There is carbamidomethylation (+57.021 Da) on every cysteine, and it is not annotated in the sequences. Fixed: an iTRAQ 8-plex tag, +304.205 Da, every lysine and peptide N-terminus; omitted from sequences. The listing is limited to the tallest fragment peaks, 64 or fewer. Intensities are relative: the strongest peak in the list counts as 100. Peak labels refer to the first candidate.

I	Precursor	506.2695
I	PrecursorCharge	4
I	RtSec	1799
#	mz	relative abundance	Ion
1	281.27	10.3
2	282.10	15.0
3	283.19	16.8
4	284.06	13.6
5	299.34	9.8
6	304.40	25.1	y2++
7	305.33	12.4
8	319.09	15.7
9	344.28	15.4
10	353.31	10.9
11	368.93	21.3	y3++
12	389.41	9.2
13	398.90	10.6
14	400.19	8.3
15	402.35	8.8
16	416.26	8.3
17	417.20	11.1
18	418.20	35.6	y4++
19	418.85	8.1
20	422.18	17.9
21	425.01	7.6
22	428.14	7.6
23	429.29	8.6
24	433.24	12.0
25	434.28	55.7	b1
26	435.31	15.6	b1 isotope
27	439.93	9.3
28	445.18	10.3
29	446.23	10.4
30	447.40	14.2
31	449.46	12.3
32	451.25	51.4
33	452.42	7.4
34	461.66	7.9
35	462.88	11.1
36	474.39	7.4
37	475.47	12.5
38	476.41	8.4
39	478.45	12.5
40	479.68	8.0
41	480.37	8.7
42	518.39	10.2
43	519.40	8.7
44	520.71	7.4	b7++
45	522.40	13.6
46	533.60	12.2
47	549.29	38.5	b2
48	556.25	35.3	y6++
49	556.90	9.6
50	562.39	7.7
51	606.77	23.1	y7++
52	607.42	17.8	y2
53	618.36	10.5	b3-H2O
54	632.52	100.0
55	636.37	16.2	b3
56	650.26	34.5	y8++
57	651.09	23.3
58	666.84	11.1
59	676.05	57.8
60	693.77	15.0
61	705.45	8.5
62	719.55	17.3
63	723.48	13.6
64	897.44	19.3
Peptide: EDSSSTEFVEKR
Match probability: 99%
Modifications: only the fixed ones; Elemental formula: C72[13C]14H140N22[15N]2O31; Calculated mass: 2021.0527 Da; Intensity explained: 31%; Bonds covered: 10 of 11; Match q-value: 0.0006; Precursor neutral mass: 2021.049 Da; Residues the ladder does not order: K11-R12

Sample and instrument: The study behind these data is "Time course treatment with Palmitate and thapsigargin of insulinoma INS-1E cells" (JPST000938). The sample was obtained from Rattus rattus. The sample: material: INS-1E insulinoma cells; strain: INS-1E. Digestion was done with trypsin. The mass spectrometer used was LTQ Orbitrap Velos, with CID as the fragmentation method. Low-resolution MS/MS; allow 0.5 m/z on fragment masses.